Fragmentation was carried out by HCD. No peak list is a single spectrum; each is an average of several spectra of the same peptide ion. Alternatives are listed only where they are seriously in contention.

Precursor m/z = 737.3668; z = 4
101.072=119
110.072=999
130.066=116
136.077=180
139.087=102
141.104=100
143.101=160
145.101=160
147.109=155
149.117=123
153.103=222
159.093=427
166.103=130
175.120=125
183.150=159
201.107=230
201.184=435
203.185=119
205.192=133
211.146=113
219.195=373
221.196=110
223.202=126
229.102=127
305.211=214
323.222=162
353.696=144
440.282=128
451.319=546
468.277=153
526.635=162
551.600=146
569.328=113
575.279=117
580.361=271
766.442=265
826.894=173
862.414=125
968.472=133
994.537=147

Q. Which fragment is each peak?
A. 451.319 y1 +K[+304.2054] | 580.361 y2 +E | 766.442 y3 +W | 994.537 y5 +PM | 468.277 b1 +[+304.2054]-Y | 569.328 b2 +T | 353.696 b3(2+) +H | 968.472 b5 +FD | 826.894 b12(2+) | 551.600 b12(3+) | 862.414 b13(2+) +A | 575.279 b13(3+) | 440.282 a1 | 201.107 int(PM-28) | 229.102 int(PM) | 101.072 Imm-Q | 110.072 Imm-H | 136.077 Imm-Y | 159.093 Imm-W | 305.211 cleaved tag

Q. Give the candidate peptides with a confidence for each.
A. [+304.2054]-YTHFDAGTHGFNAQTPMWEK[+304.2054], probability 0.99

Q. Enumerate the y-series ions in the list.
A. y1, y2, y3 and y5.

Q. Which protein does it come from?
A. UPF0304 protein YfbU (yfbU, P0A8W8), residues 117 to 136.

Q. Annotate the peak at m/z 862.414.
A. Assignment for m/z 862.414: b13(2+), i.e. the first 13 residues (YTHFDAGTHGFNA), charge 2+.

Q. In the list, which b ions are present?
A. b1, b2, b3, b5, b12 and b13.